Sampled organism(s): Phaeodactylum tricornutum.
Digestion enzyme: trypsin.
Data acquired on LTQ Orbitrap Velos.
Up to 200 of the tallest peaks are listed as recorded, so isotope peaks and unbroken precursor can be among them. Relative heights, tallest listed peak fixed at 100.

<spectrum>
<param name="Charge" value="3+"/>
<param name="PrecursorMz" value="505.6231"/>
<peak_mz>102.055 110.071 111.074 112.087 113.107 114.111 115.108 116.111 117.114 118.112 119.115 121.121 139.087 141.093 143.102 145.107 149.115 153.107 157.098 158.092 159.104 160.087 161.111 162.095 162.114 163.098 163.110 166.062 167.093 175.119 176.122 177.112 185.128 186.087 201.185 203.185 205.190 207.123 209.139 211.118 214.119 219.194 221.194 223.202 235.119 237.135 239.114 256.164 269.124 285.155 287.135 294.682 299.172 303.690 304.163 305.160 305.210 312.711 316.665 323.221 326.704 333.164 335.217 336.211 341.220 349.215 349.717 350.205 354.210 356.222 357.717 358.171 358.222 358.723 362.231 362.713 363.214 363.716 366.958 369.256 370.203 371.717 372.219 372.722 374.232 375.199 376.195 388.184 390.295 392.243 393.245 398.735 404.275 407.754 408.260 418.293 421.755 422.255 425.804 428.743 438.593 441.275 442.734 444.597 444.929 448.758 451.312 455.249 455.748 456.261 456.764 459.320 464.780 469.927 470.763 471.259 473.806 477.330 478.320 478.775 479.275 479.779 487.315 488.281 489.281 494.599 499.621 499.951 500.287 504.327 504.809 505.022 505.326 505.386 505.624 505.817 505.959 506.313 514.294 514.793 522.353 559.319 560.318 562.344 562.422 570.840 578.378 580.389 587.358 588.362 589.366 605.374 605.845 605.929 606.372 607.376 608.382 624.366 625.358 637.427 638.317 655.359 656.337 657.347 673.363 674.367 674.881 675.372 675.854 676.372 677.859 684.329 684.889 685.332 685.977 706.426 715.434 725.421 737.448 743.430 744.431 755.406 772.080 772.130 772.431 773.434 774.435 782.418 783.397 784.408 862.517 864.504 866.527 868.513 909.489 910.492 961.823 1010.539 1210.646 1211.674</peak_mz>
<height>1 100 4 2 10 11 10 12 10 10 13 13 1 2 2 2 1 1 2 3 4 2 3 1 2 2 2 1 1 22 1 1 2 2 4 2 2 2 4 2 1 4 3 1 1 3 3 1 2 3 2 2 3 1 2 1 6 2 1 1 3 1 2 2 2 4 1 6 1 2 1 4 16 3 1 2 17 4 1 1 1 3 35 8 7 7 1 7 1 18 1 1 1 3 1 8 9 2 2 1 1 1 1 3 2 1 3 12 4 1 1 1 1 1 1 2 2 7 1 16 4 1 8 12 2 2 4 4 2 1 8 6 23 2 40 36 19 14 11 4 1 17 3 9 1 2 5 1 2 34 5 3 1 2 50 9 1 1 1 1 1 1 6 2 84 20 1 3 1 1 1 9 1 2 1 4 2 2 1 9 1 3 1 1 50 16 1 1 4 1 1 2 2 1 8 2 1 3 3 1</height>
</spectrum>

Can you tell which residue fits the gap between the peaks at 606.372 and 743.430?
Taking the difference yields 137.058, in agreement with histidine (H), residue mass 137.059.

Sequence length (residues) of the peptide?
11 residues in total.

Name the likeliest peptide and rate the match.
[iTRAQ8plex]-SLTHVNALAER, probability 99%

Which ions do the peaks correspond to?
102.055 (immonium E), 110.071 (immonium H), 111.074 (immonium H 13C), 112.087 (immonium R-NH3), 113.107 (reporter), 114.111 (reporter), 115.108 (reporter), 116.111 (reporter), 117.114 (reporter), 118.112 (reporter), 119.115 (reporter), 121.121 (reporter), 158.092 (y1-NH3), 175.119 (y1), 176.122 (y1 13C), 185.128 (internal AL), 186.087 (internal NA), 209.139 (internal HV-CO), 211.118 (internal TH-CO), 214.119 (internal VN), 237.135 (internal HV), 239.114 (internal TH), 256.164 (internal ALA), 285.155 (internal VNA), 287.135 (y2-NH3), 299.172 (internal NAL), 304.163 (y2), 305.210 (whole tag), 358.171 (y3-NH3), 363.214 (b4-H2O(2+)), 363.716 (b4-H2O(2+) 13C), 372.219 (b4(2+)), 372.722 (b4(2+) 13C), 375.199 (y3), 392.243 (b1), 393.245 (b1 13C), 421.755 (b5(2+)), 422.255 (b5(2+) 13C), 455.249 (y8(2+)), 455.748 (y8(2+) 13C), 471.259 (y4-NH3), 477.330 (a2), 478.775 (b6(2+)), 479.275 (b6(2+) 13C), 479.779 (b6(2+) 13C2), 487.315 (b2-H2O), 488.281 (y4), 489.281 (y4 13C), 499.621 (precursor-H2O(3+)), 499.951 (precursor-NH3(3+)), 500.287 (precursor-NH3(3+) 13C), 505.624 (precursor(3+)), 505.959 (precursor(3+) 13C), 514.294 (b7(2+)), 514.793 (b7(2+) 13C), 559.319 (y5), 560.318 (y5 13C), 570.840 (b8(2+)), 578.378 (a3), 588.362 (b3-H2O), 589.366 (b3-H2O 13C), 606.372 (b3), 607.376 (b3 13C), 608.382 (b3 13C2), 655.359 (y6-H2O), 656.337 (y6-NH3), 673.363 (y6), 674.367 (y6 13C), 675.372 (y6 13C2), 676.372 (y6 13C3), 725.421 (b4-H2O), 743.430 (b4), 744.431 (b4 13C), 755.406 (y7-NH3), 772.431 (y7), 773.434 (y7 13C), 774.435 (y7 13C2), 909.489 (y8), 910.492 (y8 13C), 1010.539 (y9)

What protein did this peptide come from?
Bicarbonate transporter-like transmembrane domain-containing protein (PTTT1_LOCUS30024, A0A8J9TQ35), residues 323 to 333.

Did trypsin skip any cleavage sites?
Missed sites: 0.